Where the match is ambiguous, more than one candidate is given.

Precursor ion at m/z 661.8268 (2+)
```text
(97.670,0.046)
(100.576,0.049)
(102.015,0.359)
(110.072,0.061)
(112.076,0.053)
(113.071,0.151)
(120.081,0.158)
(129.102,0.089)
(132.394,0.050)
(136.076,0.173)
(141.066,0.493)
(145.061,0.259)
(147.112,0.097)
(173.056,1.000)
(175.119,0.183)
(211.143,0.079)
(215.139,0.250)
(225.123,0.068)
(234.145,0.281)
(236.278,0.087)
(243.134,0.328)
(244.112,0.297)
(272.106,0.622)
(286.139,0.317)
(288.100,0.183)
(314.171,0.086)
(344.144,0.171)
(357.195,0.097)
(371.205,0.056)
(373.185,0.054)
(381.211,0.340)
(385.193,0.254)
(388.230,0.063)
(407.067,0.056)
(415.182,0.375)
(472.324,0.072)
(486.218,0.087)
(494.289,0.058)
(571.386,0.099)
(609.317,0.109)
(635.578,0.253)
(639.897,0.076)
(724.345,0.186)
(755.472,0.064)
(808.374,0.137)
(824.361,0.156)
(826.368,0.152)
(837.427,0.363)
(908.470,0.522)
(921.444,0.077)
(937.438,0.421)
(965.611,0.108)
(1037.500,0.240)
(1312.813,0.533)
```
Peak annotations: 147.112 is y1 +K, 234.145 is y2 +S, 381.211 is y3 +F, 494.289 is y4 +I, 609.317 is y5 +D, 724.345 is y6 +D, 837.427 is y7 +L, 908.470 is y8 +A, 1037.500 is y9 +E, 173.056 is b1 +[Carbamyl]-E, 286.139 is b2 +L, 415.182 is b3 +E, 486.218 is b4 +A, 129.102 is y1-H2O, 145.061 is a1, 314.171 is int. LEA, 344.144 is int. LDD, 120.081 is immonium F
Candidates, best first:
* [Carbamyl]-ELEALDDIFSK (fairly confident)
PTMs: carbamylation on the N-terminus
Formula: C58H91N13O22
Theoretical neutral mass: 1321.6402 Da
Bond coverage: 10 of 10
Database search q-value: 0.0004
From protein: Neudesin (Nenf, Q6IUR5)
Location: 120-130
Order taken from the database: none

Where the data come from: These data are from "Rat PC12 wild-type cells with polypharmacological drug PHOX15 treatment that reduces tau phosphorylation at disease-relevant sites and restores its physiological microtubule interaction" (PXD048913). The sample was taken from Rattus norvegicus. Digestion enzyme: trypsin. Instrument: Q Exactive.